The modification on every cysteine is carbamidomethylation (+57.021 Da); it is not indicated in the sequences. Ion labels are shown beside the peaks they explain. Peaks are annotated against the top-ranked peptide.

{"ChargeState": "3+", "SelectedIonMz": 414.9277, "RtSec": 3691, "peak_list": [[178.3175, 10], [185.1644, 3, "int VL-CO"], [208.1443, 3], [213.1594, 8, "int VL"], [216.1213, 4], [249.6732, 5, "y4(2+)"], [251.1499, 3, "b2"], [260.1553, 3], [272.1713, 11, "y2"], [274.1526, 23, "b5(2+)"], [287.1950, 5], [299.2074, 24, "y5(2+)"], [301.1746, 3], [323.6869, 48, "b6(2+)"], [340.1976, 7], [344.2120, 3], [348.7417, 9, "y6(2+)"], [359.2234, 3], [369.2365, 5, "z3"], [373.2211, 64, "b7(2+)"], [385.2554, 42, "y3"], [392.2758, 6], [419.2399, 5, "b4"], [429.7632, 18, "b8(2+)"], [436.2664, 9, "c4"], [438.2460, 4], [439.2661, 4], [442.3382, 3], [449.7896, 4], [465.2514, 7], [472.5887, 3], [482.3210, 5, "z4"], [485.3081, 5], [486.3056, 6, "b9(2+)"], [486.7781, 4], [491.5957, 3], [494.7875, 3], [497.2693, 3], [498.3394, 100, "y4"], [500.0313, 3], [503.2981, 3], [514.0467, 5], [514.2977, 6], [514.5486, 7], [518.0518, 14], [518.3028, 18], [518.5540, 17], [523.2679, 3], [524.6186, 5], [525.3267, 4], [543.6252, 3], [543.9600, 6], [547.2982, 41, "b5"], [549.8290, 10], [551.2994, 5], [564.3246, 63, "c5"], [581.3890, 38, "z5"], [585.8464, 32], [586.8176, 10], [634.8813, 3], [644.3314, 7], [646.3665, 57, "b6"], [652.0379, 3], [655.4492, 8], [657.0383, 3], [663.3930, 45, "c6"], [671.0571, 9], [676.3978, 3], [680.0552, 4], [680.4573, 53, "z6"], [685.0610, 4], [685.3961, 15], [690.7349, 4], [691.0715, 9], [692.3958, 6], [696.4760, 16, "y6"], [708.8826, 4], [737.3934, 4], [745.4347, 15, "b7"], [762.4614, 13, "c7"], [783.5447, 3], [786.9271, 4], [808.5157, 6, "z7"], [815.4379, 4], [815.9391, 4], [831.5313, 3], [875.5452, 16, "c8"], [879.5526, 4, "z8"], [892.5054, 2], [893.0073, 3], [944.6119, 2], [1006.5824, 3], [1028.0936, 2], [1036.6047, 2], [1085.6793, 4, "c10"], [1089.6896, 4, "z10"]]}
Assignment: HIPAQVVLIPR
Confidence: 99%
Mods: none | Molecular formula: C58H99N17O13 | Calculated monoisotopic mass: 1241.7608 Da | Precursor error: +0.4 ppm | Explained intensity: 68% | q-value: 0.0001 | Precursor neutral mass: 1241.761 Da

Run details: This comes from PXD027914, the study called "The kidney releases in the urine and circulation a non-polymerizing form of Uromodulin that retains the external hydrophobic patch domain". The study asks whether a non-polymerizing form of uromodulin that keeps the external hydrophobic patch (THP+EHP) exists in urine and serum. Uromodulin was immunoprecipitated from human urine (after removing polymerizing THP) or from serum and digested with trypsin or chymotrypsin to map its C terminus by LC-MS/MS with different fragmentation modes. The sample: organism: Homo sapiens; method: Orbitrap Fusion Lumos, trypsin digest, EThcD. Proteins were proteolysed with trypsin. Spectra were acquired by EThcD fragmentation.